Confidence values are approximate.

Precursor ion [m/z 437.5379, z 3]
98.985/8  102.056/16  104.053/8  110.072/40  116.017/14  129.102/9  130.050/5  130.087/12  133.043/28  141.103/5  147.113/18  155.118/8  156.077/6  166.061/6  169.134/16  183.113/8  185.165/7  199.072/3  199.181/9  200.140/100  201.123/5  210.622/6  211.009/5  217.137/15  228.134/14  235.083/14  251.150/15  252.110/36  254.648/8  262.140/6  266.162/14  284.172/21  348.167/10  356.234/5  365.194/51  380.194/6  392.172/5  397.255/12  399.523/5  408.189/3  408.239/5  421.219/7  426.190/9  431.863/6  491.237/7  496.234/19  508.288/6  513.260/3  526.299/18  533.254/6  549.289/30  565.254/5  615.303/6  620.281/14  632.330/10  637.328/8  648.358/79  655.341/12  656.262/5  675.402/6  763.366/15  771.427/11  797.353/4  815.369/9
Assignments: 102.056 imm(E); 104.053 imm(M); 110.072 imm(H); 129.102 y1-H2O; 130.087 y1-NH3; 133.043 imm(C(cam)); 147.113 y1; 235.083 b2-NH3; 252.110 b2; 254.648 y4-H2O 2+; 266.162 y2-H2O; 284.172 y2; 348.167 b3-NH3; 365.194 b3; 380.194 EIH internal; 397.255 y3; 399.523 y9 3+; 408.189 y6 2+; 431.863 parent-NH3 3+; 496.234 b4; 508.288 y4-H2O; 526.299 y4; 637.328 y5-H2O; 655.341 y5; 656.262 b5; 797.353 y6-H2O; 815.369 y6
Peptide call: NHLMC[Carbamidomethyl]EEIHK
Confidence: confident
Modified residues: carbamidomethylation on C5
Chemical formula: C54H87N17O17S2
Source protein: Protein-L-isoaspartate O-methyltransferase (pcm, Q9ZKC2)
Location: 6-15
Organism: Helicobacter pylori
Order taken from the database: none

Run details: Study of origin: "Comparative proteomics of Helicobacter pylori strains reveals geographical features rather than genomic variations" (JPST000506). The sample: organism: Helicobacter pylori. The enzyme used for digestion was trypsin.